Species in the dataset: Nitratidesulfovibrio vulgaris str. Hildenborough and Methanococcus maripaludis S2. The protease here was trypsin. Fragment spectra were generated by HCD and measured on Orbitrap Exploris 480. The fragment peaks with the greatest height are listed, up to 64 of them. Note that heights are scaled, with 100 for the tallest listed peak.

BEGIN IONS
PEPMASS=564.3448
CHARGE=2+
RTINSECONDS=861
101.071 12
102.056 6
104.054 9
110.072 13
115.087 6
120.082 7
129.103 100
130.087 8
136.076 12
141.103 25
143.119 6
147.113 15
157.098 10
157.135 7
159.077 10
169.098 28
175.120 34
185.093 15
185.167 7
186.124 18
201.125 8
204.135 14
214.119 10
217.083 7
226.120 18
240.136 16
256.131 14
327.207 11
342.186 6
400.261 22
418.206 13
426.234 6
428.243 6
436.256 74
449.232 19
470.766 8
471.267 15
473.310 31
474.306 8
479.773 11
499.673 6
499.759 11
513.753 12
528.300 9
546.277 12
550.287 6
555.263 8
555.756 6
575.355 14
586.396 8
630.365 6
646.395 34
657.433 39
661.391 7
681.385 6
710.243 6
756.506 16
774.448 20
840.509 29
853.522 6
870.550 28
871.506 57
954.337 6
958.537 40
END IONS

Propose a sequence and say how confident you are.
GTVNVALPTKK (confidence 0.99)

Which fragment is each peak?
129.103	y1-H2O
130.087	y1-NH3
147.113	y1
159.077	b2
240.136	b3-H2O
473.310	y4
586.396	y5
657.433	y6
756.506	y7
853.522	y8-NH3
870.550	y8

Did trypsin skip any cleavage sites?
1 skipped, after K10.

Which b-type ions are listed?
b2.

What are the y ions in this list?
y1, y4, y5, y6, y7 and y8.

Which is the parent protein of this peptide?
Methyl-accepting chemotaxis protein, putative (DVU_3035, Q726S1, Nitratidesulfovibrio vulgaris), residues 53 to 63.